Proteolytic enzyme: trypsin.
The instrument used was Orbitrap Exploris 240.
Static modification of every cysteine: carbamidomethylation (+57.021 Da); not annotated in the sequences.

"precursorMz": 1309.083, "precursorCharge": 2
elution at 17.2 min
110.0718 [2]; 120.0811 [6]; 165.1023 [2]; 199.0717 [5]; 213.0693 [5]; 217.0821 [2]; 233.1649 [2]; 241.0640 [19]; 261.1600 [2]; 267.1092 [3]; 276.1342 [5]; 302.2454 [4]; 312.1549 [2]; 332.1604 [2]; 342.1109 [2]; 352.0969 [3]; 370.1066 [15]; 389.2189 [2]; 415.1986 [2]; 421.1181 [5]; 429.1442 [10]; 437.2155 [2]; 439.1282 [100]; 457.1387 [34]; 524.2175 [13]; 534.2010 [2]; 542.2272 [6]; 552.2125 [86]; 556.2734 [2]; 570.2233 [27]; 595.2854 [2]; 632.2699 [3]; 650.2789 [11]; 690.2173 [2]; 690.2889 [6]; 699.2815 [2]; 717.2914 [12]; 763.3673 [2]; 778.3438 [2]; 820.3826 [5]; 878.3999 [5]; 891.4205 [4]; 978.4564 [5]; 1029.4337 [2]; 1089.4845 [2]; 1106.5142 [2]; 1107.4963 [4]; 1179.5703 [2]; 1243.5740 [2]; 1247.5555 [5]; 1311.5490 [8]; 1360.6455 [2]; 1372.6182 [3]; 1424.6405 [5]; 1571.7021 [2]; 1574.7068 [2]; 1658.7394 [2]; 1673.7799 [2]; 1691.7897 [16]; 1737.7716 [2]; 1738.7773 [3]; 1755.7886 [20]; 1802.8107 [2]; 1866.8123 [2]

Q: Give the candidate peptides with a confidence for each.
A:
1) CPESLFQPSFLGM(ox)ESAGIHETTY [0.99]

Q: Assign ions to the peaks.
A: [(1755.7886, "y_16"), (1691.7897, "y_16-CH4SO"), (650.2789, "y_5"), (1311.5490, "y_12"), (120.0811, "immonium F"), (1247.5555, "y_12-CH4SO"), (978.4564, "y_9"), (820.3826, "y_7"), (1424.6405, "y_13"), (878.3999, "y_16 2+"), (891.4205, "y_8"), (1107.4963, "y_10"), (1738.7773, "y_16-H2O isotope"), (632.2699, "y_5-H2O"), (1571.7021, "y_14"), (1089.4845, "y_10-H2O"), (1029.4337, "b_9-NH3"), (1737.7716, "y_16-H2O"), (1360.6455, "y_13-CH4SO"), (110.0718, "immonium H"), (1866.8123, "y_17-NH3"), (763.3673, "y_6"), (1658.7394, "y_15")]

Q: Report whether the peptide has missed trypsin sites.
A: No, none.